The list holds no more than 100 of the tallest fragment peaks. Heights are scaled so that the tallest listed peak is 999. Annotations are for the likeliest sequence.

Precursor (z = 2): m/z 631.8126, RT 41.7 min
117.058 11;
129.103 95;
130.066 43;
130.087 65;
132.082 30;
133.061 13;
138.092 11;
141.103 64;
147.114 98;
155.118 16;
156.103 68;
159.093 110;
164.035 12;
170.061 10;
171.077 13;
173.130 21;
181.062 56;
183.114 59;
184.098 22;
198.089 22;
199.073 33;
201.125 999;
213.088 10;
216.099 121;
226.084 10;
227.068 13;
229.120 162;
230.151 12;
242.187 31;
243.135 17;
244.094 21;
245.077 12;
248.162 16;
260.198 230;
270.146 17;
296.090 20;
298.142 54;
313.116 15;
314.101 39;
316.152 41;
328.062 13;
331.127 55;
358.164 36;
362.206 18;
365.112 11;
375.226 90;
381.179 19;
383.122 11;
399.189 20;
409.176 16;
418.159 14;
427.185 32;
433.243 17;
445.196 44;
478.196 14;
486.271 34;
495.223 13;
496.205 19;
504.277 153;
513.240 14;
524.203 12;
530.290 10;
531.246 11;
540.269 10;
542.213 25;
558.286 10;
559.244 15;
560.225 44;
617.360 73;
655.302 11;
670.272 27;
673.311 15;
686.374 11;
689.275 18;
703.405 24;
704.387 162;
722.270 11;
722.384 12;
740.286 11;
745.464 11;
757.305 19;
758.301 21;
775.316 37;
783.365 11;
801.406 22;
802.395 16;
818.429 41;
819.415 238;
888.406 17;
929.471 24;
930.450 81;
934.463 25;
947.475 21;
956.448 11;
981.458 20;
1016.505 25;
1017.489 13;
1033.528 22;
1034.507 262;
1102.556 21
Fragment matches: 129.103 [y1-H2O], 130.087 [y1-NH3], 147.114 [y1], 198.089 [internal SQ-H2O], 201.125 [a2], 216.099 [internal SQ], 229.120 [b2], 242.187 [y2-H2O], 243.135 [internal LQ[+0.9840]], 244.094 [internal QD], 245.077 [internal Q[+0.9840]D], 260.198 [y2], 298.142 [b3-H2O], 313.116 [internal SQD-H2O], 316.152 [b3], 331.127 [internal SQD], 358.164 [internal LQ[+0.9840]D], 375.226 [y3], 418.159 [internal SQDS], 427.185 [b4-NH3], 445.196 [internal DSLQ[+0.9840]], 531.246 [a5], 542.213 [b5-NH3], 559.244 [b5], 617.360 [y5], 686.374 [y6-H2O], 704.387 [y6], 801.406 [y7-H2O], 802.395 [y7-NH3], 819.415 [y7], 888.406 [b8], 929.471 [y8-H2O], 930.450 [y8-NH3], 947.475 [y8], 1016.505 [y9-H2O], 1017.489 [y9-NH3], 1034.507 [y9]
Best match: DISQDSLQ[+0.9840]DIK
Conf.: almost certain
PTMs: deamidation on Q8
Molecular formula: C52H87N13O23
Theoretical neutral mass: 1261.6038 Da
Matched intensity: 68%
Backbone bonds with an ion: 8 of 10
Observed mass: 1261.611 Da
Order taken from the database: D1-I2, L7-Q8

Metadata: Biological source: Homo sapiens. Proteins were subjected to digestion with trypsin. Fragmentation | HCD.